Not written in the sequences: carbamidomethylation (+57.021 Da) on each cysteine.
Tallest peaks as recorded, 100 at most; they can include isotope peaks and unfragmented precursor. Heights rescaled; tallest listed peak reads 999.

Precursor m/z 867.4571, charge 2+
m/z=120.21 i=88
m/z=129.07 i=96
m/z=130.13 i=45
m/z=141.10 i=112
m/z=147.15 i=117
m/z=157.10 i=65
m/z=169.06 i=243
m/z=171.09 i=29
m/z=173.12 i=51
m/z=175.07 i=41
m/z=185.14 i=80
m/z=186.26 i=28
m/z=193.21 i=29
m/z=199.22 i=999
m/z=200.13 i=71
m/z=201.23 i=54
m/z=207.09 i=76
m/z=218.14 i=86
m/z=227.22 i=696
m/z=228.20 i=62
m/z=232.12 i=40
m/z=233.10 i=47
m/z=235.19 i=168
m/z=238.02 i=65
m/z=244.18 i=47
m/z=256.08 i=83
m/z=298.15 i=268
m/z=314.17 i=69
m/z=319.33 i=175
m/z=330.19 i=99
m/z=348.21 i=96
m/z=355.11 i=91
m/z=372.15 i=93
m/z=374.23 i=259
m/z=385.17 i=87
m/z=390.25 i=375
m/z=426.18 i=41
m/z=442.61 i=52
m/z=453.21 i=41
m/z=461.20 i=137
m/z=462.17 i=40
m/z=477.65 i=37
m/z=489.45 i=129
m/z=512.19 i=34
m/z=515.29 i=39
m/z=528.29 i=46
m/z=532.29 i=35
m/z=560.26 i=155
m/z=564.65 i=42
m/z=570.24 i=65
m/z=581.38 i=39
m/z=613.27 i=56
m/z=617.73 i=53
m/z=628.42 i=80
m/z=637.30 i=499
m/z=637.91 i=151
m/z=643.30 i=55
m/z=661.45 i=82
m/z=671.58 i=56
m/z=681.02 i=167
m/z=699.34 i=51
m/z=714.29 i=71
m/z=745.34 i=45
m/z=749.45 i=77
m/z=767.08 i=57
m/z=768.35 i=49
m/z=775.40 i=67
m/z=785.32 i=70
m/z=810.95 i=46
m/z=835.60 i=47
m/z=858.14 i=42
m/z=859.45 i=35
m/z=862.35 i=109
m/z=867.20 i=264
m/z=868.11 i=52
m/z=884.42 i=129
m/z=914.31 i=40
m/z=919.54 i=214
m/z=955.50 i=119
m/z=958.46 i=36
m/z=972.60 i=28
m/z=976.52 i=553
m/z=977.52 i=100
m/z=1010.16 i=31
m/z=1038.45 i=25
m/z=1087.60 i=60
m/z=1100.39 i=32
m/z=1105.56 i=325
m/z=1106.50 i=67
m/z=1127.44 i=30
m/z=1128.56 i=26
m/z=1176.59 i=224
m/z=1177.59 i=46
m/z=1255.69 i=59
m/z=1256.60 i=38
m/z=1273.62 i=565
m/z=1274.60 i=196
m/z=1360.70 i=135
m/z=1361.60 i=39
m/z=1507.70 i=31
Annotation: immonium F = 120.21; y1-H2O = 129.07; y1 = 147.15; a2 = 199.22; y2 = 218.14; b2 = 227.22; y3 = 319.33; y4-H2O = 372.15; b3 = 374.23; y4 = 390.25; b4 = 461.20; b4+i = 462.17; y5 = 489.45; y6 = 560.26; y14-H2O²⁺ = 628.42; y14²⁺ = 637.30; y7-H2O = 643.30; y7 = 661.45; y15²⁺ = 681.02; y8 = 775.40; y17²⁺ = 810.95; y9 = 862.35; y10 = 919.54; y11-H2O = 958.46; y11 = 976.52; y11+i = 977.52; y12-H2O = 1087.60; y12 = 1105.56; y12+i = 1106.50; y13 = 1176.59; y13+i = 1177.59; y14-H2O = 1255.69; y14 = 1273.62; y14+i = 1274.60; y15 = 1360.70; y15+i = 1361.60; y16 = 1507.70
Best match: IIFSPAEGGSNTAVATAK - 0.99
Calculated monoisotopic mass: 1732.8996 Da; Precursor error: +0.0 ppm; Explained intensity: 63%; Backbone bonds with an ion: 17 of 17; From protein: O-phosphoserine sulfhydrylase (cysM, A0R1X2); Protein positions: 120-137; Protein's organism: Mycolicibacterium smegmatis; Neutral mass: 1732.900 Da; Order not fixed by the main ion series: none

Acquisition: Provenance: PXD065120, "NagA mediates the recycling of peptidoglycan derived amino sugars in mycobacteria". The biological material was derived from Mycolicibacterium smegmatis. Sample details: material: whole cells; medium: Middlebrook 7H9; time: mid-exponential phase (OD600 0.8); genotype: nagA deletion mutant. The proteins underwent trypsin digestion. Tandem mass spectra were obtained on Orbitrap Fusion. Fragment masses are of low resolution, good to about 0.5 m/z.